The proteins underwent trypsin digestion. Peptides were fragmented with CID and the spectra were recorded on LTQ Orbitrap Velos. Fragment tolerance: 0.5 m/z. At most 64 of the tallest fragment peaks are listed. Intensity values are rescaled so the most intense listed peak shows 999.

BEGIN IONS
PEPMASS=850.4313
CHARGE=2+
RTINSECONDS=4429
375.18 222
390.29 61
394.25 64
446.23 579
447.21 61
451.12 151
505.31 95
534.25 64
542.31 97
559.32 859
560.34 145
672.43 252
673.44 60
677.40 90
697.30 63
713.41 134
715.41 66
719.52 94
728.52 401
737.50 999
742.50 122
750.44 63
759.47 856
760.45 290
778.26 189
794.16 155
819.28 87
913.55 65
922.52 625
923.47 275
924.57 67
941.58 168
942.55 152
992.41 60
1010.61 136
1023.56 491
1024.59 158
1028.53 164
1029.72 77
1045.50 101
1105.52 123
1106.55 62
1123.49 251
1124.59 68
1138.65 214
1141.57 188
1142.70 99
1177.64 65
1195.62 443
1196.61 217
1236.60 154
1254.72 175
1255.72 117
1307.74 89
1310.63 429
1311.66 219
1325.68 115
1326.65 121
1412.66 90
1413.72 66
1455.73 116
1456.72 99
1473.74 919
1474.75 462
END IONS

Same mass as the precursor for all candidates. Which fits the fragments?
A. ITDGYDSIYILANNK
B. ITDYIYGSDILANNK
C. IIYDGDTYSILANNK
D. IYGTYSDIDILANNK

C, sequence IIYDGDTYSILANNK. Series b and y, matched ions: 9 for A, 11 for B, 22 for C and 12 for D.

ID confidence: very strong
Matched peaks: 737.50: y13++, 1473.74: y13, 559.32: y5, 759.47: y7, 922.52: y8, 446.23: y4, 1023.56: y9, 1474.75: y13 isotope, 1195.62: y11, 1310.63: y12, 728.52: y13-H2O++, 760.45: y7 isotope, 672.43: y6, 1123.49: b10-H2O, 375.18: y3, 1311.66: y12 isotope, 1196.61: y11 isotope, 1138.65: y10, 778.26: b7, 1141.57: b10, 1254.72: b11, 941.58: b8, 1028.53: b9, 1024.59: y9 isotope, 794.16: y14++, 1236.60: b11-H2O, 560.34: y5 isotope, 742.50: y7-NH3, 1255.72: b11 isotope, 1455.73: y13-H2O, 1325.68: b12, 1142.70: b10 isotope, 542.31: y5-NH3, 505.31: b4, 677.40: b6, 1307.74: b12-H2O, 1029.72: b9 isotope, 1124.59: b10-H2O isotope, 913.55: a8, 1177.64: y11-H2O, 534.25: a5, 750.44: a7, 390.29: b3, 447.21: y4 isotope, 673.44: y6 isotope